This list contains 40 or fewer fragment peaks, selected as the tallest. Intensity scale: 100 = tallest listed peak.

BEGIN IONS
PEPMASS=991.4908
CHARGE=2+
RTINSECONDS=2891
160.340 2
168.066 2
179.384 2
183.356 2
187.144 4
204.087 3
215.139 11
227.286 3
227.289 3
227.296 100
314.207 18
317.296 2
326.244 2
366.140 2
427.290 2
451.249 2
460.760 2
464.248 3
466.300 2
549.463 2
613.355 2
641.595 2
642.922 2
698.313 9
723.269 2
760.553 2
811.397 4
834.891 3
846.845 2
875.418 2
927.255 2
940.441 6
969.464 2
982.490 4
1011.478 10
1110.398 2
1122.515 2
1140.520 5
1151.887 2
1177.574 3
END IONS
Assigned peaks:
mz,ion
187.144,a2
215.139,b2
314.207,b3
326.244,int LVL
427.290,b4
464.248,y4
466.300,b5-H2O
613.355,b6
698.313,y6
811.397,y7
834.891,y16^2+
875.418,y17-H2O^2+
940.441,y8
982.490,precursor-H2O^2+
1011.478,y9
1122.515,y10-H2O
1140.520,y10
1177.574,y11-CH4SO
Candidate: TLVLGEGATEAEISM[+15.9949]TSTR (0.99)
Chemical formula: C81H140N22O33S | Precursor mass error: -0.2 ppm | Share of listed intensity explained: 39% | Cleavages seen: 10 of 18 | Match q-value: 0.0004 | Taxon: Homo sapiens | Cleavage: one end was not made by the enzyme

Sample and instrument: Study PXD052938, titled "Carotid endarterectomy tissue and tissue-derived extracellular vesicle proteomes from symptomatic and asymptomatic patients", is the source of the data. Sample species: Homo sapiens. Enzyme used for proteolysis: trypsin. For these measurements the instrument was Orbitrap Exploris 480 and fragmentation was done by HCD.